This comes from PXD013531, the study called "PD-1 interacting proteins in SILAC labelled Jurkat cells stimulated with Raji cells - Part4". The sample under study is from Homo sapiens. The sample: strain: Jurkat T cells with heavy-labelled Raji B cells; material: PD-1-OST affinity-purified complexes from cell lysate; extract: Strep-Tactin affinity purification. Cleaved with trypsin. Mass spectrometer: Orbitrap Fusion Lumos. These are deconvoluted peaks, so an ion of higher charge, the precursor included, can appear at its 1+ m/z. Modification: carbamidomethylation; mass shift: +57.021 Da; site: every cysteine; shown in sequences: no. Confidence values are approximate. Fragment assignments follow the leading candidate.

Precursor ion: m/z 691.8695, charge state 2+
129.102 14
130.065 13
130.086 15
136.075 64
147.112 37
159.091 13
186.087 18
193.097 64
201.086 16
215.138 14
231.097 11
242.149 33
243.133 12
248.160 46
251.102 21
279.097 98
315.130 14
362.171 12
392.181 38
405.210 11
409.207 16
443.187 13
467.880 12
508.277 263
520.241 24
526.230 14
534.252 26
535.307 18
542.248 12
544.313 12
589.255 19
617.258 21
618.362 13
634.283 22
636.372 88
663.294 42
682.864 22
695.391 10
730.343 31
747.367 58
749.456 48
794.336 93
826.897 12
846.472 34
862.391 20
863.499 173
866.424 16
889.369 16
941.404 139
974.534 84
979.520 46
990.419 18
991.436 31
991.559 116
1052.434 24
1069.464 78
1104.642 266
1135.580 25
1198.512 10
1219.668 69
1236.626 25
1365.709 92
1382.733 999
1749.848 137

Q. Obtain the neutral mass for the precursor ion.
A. It is 1381.724 Da, since (m/z − 1.00728) × 2 gives that value.

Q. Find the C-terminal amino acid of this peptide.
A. Lysine, i.e. K.

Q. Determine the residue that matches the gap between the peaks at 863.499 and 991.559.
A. It works out to 128.060, which fits glutamine (Q) (residue mass 128.059).

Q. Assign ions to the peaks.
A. y1-H2O at 129.10; y1-NH3 at 130.09; imm(Y) at 136.08; y1 at 147.11; int LQ at 242.15; y2 at 248.16; a2 at 251.10; b2 at 279.10; int PYT at 362.17; b3 at 392.18; y4 at 508.28; b4 at 520.24; y9-NH3²⁺ at 544.31; b5-NH3 at 617.26; y5-H2O at 618.36; b5 at 634.28; y5 at 636.37; prec-H2O²⁺ at 682.86; b6-NH3 at 730.34; b6 at 747.37; y6 at 749.46; y7-NH3 at 846.47; y7 at 863.50; y8-NH3 at 974.53; y8 at 991.56; y9 at 1104.64; b9 at 1135.58; y10 at 1219.67; b10 at 1236.63; prec at 1382.73

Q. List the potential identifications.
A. YDLQNLKPYTK (99%)

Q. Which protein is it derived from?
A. Receptor-type tyrosine-protein phosphatase C (PTPRC, P08575), residues 444 to 454.

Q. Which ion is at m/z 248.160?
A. mz=248.160; ion=y2; description=the last 2 residues (TK), charge 1+